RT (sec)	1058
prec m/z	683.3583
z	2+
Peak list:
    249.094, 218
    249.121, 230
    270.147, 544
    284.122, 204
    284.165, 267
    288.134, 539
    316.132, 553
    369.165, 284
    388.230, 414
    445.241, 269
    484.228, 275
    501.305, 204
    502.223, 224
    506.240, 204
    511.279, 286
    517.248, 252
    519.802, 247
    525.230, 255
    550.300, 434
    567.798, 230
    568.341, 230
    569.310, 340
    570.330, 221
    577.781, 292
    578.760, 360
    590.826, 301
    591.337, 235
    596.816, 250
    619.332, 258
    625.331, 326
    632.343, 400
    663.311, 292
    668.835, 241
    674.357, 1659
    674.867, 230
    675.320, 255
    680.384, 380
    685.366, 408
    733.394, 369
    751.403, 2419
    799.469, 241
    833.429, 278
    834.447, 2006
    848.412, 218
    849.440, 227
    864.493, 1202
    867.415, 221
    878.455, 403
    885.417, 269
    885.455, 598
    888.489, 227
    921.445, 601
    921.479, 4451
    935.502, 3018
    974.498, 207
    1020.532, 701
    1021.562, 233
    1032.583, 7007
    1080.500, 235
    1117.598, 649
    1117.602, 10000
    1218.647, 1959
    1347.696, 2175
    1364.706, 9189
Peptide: FTPVSTTMLVNR, probability 0.99
Theoretical neutral mass: 1364.7122 Da | Precursor error: -7.4 ppm | Intensity explained: 37% | Bond coverage: 9 of 11 | Protein match: Cytidyltransferase-related domain protein (Amuc_1591, B2ULM4) | Location: 126-137 | Taxon: Akkermansia muciniphila
Fragment ions: 388.230: y3, 501.305: y4, 632.343: y5, 733.394: y6, 834.447: y7, 921.479: y8, 1020.532: y9, 1117.602: y10, 1218.647: y11, 249.121: b2, 445.241: b4, 550.300: y10-H2O++, 674.357: p-H2O++

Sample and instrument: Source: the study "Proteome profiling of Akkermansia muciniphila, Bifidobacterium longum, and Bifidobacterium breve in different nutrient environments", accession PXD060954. Taxon: Akkermansia muciniphila ATCC BAA-835. Recorded for this sample: strain: ATCC BAA-835; treatment: monoculture; medium: BHI base medium; material: cell pellet; time: 24 h. The enzyme used for digestion was trypsin. Data were collected on timsTOF Pro.